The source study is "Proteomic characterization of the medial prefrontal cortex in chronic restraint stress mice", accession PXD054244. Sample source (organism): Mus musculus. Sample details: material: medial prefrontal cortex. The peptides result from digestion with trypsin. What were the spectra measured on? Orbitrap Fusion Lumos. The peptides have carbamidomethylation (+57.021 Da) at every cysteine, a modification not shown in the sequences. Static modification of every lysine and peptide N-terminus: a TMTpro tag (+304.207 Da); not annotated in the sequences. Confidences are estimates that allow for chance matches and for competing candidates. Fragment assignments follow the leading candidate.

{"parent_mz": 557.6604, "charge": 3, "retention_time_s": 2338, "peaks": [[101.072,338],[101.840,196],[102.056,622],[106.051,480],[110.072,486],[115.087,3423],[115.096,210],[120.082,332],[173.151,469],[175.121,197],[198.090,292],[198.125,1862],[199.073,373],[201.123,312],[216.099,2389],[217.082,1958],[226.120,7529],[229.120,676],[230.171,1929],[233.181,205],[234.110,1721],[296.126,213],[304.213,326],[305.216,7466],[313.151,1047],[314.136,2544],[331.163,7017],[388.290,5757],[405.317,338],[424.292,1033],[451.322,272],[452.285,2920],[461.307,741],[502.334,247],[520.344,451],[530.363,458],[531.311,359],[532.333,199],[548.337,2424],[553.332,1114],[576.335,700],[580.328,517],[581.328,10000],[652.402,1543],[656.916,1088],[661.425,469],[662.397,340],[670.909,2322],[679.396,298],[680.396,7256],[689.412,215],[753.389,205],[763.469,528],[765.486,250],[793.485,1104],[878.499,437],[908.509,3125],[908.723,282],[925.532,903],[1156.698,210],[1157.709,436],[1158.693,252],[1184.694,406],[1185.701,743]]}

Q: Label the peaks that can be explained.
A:
y1 +S	106.051
y2 +Q	234.110
y3 +P	331.163
y4 +K	763.469
y5 +D	878.499
b1 +F	452.285
b2 +E	581.328
b3 +V	680.396
b4 +I	793.485
b5 +D	908.509
b6(2+) +K	670.909
y2-18	216.099
y2-17	217.082
y3-18	313.151
y3-17	314.136
b6-17(2+)	662.397
a1	424.292
a2	553.332
a3	652.402
a4	765.486
int(PQ-28)	198.125
int(EV-28)	201.123
int(PQ)	226.120
int(EV)	229.120
int(DK-28)	520.344
int(KP)	530.363
int(DK)	548.337
int(IDK)	661.425
immonium Q	101.072
immonium E	102.056
immonium F	120.082
intact tag	305.216

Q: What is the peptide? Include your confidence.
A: FEVIDKPQS (firm)

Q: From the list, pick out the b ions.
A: b1, b2, b3, b4, b5 and b6.